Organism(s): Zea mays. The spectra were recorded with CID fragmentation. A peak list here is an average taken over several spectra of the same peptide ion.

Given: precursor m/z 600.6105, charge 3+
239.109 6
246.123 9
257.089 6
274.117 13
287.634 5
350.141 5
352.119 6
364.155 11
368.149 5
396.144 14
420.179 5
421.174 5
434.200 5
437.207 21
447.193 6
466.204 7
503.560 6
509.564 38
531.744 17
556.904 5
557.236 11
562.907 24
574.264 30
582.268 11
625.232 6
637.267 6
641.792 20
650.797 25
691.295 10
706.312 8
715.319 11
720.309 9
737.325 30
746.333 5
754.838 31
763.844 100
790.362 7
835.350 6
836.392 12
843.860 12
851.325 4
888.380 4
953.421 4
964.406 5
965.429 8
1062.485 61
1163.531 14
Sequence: LC[Carbamidomethyl]PEHTPEVYHFDR - near certain
Mods: carbamidomethylation on C2 | Molecular formula: C80H114N22O24S | Monoisotopic mass: 1798.8097 Da | Share of listed intensity explained: 86%
Ion assignments:
  239.109 internal HT
  246.123 a2
  274.117 b2
  287.634 y4²⁺
  350.141 internal EHT-H2O
  364.155 internal PEH
  368.149 internal EHT
  420.179 y3-NH3
  437.207 y3
  509.564 y12³⁺
  531.744 y8²⁺
  557.236 y4-NH3
  562.907 y13³⁺
  574.264 y4
  582.268 y9²⁺
  637.267 b5
  641.792 y10-H2O²⁺
  650.797 y10²⁺
  691.295 internal PEHTPE
  706.312 y11-H2O²⁺
  715.319 y11²⁺
  720.309 b6-H2O
  737.325 y5
  754.838 y12-H2O²⁺
  763.844 y12²⁺
  836.392 y6
  843.860 y13²⁺
  964.406 b8
  965.429 y7
  1062.485 y8
  1163.531 y9